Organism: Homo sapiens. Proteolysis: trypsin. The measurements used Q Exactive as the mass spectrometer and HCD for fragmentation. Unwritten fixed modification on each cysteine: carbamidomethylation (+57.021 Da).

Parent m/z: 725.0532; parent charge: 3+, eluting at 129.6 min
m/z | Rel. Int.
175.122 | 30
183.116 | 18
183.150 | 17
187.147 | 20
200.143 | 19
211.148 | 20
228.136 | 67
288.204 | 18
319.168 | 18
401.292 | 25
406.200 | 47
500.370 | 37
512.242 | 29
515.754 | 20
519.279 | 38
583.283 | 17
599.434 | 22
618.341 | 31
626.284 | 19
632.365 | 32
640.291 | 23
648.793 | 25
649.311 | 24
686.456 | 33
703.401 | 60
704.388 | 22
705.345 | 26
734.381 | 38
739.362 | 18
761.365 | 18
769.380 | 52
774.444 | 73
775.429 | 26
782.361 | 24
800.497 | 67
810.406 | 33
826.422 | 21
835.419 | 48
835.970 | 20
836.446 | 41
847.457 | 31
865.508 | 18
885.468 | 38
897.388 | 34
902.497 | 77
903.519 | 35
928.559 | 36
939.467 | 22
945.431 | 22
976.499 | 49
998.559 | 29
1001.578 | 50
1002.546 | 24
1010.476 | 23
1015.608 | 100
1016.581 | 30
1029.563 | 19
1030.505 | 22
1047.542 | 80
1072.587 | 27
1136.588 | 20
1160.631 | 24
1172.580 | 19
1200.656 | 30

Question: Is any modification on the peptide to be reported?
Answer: None to report.

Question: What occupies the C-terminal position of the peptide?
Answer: K = lysine.

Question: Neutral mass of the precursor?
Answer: Neutral mass: 2172.138 Da; formula: (m/z − 1.00728) × 3.

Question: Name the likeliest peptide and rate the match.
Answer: INPDEAVAYGAAVQAAILSGDK
Posterior probability: 99%

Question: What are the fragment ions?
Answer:
200.143,a2
228.136,b2
406.200,y4
519.279,y5
632.365,y6
640.291,b6
703.401,y7
739.362,b7
774.444,y8
810.406,b8
885.468,y9-NH3
902.497,y9
1001.578,y10
1030.505,y21++
1072.587,y11
1172.580,b12
1200.656,y13

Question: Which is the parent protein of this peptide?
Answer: Heat shock cognate 71 kDa protein (HSPA8, P11142), residues 363 to 384.